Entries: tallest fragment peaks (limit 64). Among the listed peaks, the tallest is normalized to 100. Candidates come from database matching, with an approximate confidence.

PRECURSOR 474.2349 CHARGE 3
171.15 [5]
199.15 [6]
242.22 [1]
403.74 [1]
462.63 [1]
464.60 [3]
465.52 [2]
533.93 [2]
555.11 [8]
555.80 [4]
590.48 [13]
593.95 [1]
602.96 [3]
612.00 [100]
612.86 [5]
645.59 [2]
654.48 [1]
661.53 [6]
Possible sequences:
* VVLSTDEHEYTK (0.90)
Modifications: none | Elemental formula: C62H97N15O23 | Calculated monoisotopic mass: 1419.6882 Da | Intensity explained: 78% | Bonds covered: 3 of 11 | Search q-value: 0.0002 | Observed mass: 1419.683 Da | Stretches of unproven order: S4-K12
Marked peaks: 171.15 is a2, 199.15 is b2, 555.11 is y9^2, 602.96 is y10-H2O^2, 612.00 is y10^2, 661.53 is y11^2

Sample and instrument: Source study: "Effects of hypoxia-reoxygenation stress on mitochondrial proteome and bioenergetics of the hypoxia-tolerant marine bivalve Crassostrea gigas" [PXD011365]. Source species: Magallana gigas. Recorded for this sample: material: gill mitochondria; extract: phosphoprotein-enriched mitochondrial proteins. The sample was digested using trypsin. Fragment tolerance: 0.5 m/z.